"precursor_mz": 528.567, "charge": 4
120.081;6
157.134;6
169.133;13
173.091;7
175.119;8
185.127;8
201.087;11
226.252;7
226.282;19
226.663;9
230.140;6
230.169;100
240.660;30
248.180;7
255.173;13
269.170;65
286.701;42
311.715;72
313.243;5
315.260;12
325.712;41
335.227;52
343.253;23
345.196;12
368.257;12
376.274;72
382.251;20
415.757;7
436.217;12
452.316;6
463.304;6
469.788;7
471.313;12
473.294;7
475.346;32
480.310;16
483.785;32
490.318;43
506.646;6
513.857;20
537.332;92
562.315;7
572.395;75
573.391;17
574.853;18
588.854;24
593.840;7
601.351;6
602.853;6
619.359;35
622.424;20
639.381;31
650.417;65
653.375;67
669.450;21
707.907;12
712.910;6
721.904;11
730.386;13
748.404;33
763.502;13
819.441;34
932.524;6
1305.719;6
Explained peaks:
- 230.169: cleaved tag
- 286.701: y_3²⁺
- 335.227: y_4²⁺
- 345.196: b_1
- 376.274: y_1
- 475.346: y_2
- 483.785: b_4²⁺
- 572.395: y_3
- 588.854: b_6²⁺
- 653.375: b_7²⁺
- 669.450: y_4
- 721.904: b_8²⁺
Sequence: [+229.1629]-DYTK[+229.1629]PLEHPPVK[+229.1629] (0.99)
Modified residues: a TMT 6/10/11-plex tag on the N-terminus, a TMT 6/10/11-plex tag on K4 and a TMT 6/10/11-plex tag on K12; Molecular formula: C90[13C]12H162N19[15N]3O25; Monoisotopic mass: 2110.2395 Da; Matched intensity: 36%; Protein's organism: Homo sapiens; Neutral mass: 2110.239 Da

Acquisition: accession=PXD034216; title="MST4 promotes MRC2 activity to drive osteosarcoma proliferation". The sample derives from Homo sapiens. Sample conditions: strain: SaOS-2; material: osteosarcoma cells; tmt mix: MST4 overexpression and empty vector control, three replicates each. The protease used was trypsin. Spectra from Orbitrap Fusion, fragmentation method HCD.